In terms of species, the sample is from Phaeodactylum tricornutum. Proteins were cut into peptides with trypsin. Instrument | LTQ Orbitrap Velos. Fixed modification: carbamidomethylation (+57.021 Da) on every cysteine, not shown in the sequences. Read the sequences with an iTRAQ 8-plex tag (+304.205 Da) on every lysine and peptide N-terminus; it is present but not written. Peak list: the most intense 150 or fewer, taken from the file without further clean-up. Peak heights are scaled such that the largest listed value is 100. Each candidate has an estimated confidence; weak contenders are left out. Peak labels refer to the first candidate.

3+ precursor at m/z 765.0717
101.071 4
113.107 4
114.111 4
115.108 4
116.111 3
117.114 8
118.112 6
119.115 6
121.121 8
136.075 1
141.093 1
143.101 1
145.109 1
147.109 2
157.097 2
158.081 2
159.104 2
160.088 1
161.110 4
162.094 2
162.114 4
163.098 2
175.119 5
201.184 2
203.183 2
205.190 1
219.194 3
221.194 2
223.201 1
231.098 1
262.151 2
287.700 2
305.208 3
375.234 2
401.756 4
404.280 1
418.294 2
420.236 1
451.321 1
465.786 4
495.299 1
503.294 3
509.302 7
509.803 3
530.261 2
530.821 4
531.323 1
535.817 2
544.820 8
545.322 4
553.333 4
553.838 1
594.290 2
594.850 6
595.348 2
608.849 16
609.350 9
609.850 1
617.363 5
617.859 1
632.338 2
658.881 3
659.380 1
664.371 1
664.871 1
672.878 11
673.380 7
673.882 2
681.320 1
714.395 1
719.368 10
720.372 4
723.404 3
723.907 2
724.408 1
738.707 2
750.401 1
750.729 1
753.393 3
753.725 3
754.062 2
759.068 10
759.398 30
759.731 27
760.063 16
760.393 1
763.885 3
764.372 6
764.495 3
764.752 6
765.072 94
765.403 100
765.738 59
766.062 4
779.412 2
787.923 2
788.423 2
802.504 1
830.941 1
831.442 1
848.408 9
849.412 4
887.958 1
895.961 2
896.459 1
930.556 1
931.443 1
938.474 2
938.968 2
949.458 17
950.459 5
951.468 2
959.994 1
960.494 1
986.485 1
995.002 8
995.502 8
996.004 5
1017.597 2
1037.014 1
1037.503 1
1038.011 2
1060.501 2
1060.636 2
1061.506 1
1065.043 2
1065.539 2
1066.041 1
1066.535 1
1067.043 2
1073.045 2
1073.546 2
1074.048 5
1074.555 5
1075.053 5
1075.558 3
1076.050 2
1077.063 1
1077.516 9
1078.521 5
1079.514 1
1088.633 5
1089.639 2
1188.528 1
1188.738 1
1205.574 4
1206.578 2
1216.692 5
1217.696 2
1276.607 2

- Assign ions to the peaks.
  y1	175.119
y2	262.151
y3	375.234
y4	503.294
y5	632.338
y6	719.368
y7	848.408
y8	949.458
y9	1077.516
y10	1205.574
y11	1276.607
b1	418.294
b2(2+)	287.700
b4	802.504
b4(2+)	401.756
b5	930.556
b5(2+)	465.786
b6	1017.597
b6(2+)	509.302
b7	1088.633
b7(2+)	544.820
b8	1216.692
b8(2+)	608.849
b9(2+)	672.878
b10(2+)	723.404
b11(2+)	787.923
b12(2+)	831.442
b13(2+)	895.961
b14(2+)	959.994
y8-H2O	931.443
y9-H2O(2+)	530.261
y10-H2O(2+)	594.290
b7-H2O(2+)	535.817
b9-NH3(2+)	664.371
b10-H2O(2+)	714.395
b11-NH3(2+)	779.412
a7	1060.636
prec-H2O(3+)	759.068
prec-NH3(3+)	759.398
prec(3+)	765.072
TE internal	231.098
imm. Q	101.071
reporter ion	113.107
reporter ion	114.111
reporter ion	115.108
reporter ion	116.111
reporter ion	117.114
reporter ion	118.112
reporter ion	119.115
reporter ion	121.121
b6(2+) isotope	509.803
b7(2+) isotope	545.322
b8(2+) isotope	609.350
b8(2+) 2nd isotope	609.850
b9-NH3(2+) isotope	664.871
b9(2+) isotope	673.380
b9(2+) 2nd isotope	673.882
y6 isotope	720.372
b10(2+) isotope	723.907
b10(2+) 2nd isotope	724.408
prec-NH3(3+) isotope	759.731
prec-NH3(3+) 2nd isotope	760.063
prec-NH3(3+) 3rd isotope	760.393
prec(3+) isotope	765.403
prec(3+) 2nd isotope	765.738
b11(2+) isotope	788.423
y7 isotope	849.412
b13(2+) isotope	896.459
y8 isotope	950.459
y8 2nd isotope	951.468
b14(2+) isotope	960.494
y9 isotope	1078.521
b7 isotope	1089.639
y10 isotope	1206.578
b8 isotope	1217.696

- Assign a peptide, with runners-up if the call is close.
  IRVEQSAQQTESEQLSR (almost certain, 99%)

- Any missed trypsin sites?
  The sequence shows 1: after R2.

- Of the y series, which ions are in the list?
  y1, y2, y3, y4, y5, y6, y7, y8, y9, y10 and y11.

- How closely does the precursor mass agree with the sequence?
  Expected m/z 765.0732; deviation -1.9 ppm.

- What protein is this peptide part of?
  SUF system FeS cluster assembly SufBD core domain-containing protein (PTTT1_LOCUS32182, A0A8J9X561), residues 566 to 582.